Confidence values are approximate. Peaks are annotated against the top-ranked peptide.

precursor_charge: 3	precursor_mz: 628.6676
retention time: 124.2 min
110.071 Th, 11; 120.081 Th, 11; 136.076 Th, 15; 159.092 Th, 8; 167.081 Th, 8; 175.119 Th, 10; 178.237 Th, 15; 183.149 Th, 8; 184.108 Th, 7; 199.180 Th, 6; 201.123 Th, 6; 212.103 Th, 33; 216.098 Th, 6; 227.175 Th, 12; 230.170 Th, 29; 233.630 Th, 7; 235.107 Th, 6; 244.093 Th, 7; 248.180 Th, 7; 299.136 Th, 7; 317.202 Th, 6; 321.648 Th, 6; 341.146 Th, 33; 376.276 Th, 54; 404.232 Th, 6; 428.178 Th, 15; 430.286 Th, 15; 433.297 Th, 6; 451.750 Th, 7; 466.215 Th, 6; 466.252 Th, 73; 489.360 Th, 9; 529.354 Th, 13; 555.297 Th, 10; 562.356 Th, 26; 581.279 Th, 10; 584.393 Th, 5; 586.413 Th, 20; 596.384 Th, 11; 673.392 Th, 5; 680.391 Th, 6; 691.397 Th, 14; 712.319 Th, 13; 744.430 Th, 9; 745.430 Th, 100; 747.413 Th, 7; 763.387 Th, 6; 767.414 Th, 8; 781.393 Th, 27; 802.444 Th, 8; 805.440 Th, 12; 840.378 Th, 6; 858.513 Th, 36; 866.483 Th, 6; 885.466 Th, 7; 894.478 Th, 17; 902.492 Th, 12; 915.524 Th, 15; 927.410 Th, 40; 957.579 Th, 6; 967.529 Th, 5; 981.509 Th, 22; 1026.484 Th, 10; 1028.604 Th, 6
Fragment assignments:
- Imm-H, 110.07
- y1, 175.12
- tag ion, 230.17
- y4++, 233.63
- b1, 317.20
- b2, 430.29
- y4, 466.25
- b3, 529.35
- y5, 581.28
- y6, 712.32
- b5, 745.43
- y7, 840.38
- b6, 858.51
- y8, 927.41
- b7, 957.58
- y9, 1026.48
Candidate: (+229.16)-SIVTDLVSQMDPHGR (0.99)
Formula: C77[13C]4H135N22[15N]O26S; Monoisotopic mass: 1882.9774 Da; Intensity explained: 40%; Bonds covered: 11 of 14; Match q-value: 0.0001; Protein's organism: Felis catus; Measured neutral mass: 1882.981 Da

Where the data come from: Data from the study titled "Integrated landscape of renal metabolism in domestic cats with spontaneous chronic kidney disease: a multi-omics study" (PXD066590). This sample is of Felis catus origin. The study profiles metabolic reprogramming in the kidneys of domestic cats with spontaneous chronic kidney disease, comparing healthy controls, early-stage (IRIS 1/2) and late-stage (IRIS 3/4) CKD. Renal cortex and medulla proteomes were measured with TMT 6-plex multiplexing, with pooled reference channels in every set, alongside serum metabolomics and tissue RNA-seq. Recorded for this sample: material: kidney medulla. Cleavage enzyme: trypsin. Instrument | Orbitrap Fusion Lumos.